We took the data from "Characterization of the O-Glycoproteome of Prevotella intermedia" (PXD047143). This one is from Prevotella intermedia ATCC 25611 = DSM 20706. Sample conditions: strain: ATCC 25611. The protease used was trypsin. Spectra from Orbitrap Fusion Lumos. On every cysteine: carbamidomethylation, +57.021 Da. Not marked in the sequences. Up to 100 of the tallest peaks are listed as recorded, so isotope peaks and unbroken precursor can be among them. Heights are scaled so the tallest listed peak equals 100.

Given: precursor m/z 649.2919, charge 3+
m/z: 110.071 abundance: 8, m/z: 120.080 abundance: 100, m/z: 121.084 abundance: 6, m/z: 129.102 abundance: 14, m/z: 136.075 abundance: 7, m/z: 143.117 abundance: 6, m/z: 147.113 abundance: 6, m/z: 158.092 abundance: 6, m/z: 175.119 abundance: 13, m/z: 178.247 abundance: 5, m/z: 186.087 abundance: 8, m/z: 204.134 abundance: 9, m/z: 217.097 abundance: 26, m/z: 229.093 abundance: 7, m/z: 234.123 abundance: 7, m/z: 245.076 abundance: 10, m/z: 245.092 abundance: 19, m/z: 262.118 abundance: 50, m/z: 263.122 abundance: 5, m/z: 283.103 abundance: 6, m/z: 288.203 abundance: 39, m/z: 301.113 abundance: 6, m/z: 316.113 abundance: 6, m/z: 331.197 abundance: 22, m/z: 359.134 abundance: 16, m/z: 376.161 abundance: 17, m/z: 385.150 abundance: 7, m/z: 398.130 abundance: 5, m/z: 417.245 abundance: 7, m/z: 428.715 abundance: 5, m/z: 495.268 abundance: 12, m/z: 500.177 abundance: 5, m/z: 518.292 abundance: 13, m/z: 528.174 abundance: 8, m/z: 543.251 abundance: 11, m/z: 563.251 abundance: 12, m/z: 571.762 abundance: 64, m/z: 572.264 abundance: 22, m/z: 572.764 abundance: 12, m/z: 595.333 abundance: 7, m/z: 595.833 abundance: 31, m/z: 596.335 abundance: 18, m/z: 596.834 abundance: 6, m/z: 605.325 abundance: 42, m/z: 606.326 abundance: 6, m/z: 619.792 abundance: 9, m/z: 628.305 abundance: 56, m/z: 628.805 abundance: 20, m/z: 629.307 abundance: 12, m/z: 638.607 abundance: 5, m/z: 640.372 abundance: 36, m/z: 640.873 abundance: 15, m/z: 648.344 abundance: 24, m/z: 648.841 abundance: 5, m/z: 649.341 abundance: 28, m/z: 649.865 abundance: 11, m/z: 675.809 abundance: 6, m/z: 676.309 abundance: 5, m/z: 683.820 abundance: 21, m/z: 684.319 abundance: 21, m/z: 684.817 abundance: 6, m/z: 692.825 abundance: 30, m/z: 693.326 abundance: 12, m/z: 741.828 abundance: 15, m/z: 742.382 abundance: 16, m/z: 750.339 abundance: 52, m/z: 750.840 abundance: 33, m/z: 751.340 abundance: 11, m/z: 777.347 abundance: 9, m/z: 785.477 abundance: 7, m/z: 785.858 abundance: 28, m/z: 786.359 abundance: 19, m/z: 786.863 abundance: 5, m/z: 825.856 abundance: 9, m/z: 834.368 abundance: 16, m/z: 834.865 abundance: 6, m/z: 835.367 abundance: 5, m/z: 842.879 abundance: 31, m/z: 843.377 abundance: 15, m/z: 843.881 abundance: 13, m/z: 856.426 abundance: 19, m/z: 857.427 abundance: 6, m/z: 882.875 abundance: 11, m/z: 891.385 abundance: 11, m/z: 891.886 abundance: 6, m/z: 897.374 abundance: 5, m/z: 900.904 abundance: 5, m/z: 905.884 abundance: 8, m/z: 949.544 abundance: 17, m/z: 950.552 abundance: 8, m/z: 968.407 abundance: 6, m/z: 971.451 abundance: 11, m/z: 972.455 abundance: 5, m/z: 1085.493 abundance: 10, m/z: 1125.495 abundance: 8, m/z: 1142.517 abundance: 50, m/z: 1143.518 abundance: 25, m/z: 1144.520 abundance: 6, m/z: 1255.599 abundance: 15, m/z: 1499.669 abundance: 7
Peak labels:
175.119 → y1
288.203 → y2
417.245 → y3
518.292 → y4
605.325 → y5
742.382 → y6
856.426 → y7
428.715 → y7(2+)
971.451 → y8
1085.493 → y9
543.251 → y9(2+)
1142.517 → y10
571.762 → y10(2+)
1255.599 → y11
628.305 → y11(2+)
692.825 → y12(2+)
1499.669 → y13
750.339 → y13(2+)
785.858 → y14(2+)
842.879 → y15(2+)
262.118 → b2
376.161 → b3
158.092 → y1-NH3
1125.495 → y10-NH3
563.251 → y10-NH3(2+)
619.792 → y11-NH3(2+)
683.820 → y12-H2O(2+)
684.319 → y12-NH3(2+)
741.828 → y13-NH3(2+)
777.347 → y14-NH3(2+)
834.368 → y15-NH3(2+)
891.385 → y16-NH3(2+)
245.092 → b2-NH3
359.134 → b3-NH3
234.123 → a2
186.087 → NA internal
229.093 → NN internal
245.076 → DE internal
301.113 → NAD internal
316.113 → ADE internal
110.071 → immonium H
120.080 → immonium F
121.084 → immonium F+i
263.122 → b2+i
572.264 → y10(2+)+i
572.764 → y10(2+)+2i
606.326 → y5+i
628.805 → y11(2+)+i
629.307 → y11(2+)+2i
684.817 → y12-NH3(2+)+i
693.326 → y12(2+)+i
750.840 → y13(2+)+i
751.340 → y13(2+)+2i
786.359 → y14(2+)+i
786.863 → y14(2+)+2i
834.865 → y15-NH3(2+)+i
835.367 → y15-NH3(2+)+2i
843.377 → y15(2+)+i
843.881 → y15(2+)+2i
857.427 → y7+i
891.886 → y16-NH3(2+)+i
972.455 → y8+i
1143.518 → y10+i
1144.520 → y10+2i
Best match: FNNADELGNDNHSTEIR (prob. 99%)
Mods: none
Monoisotopic mass: 1944.8562 Da
Matched intensity: 74%
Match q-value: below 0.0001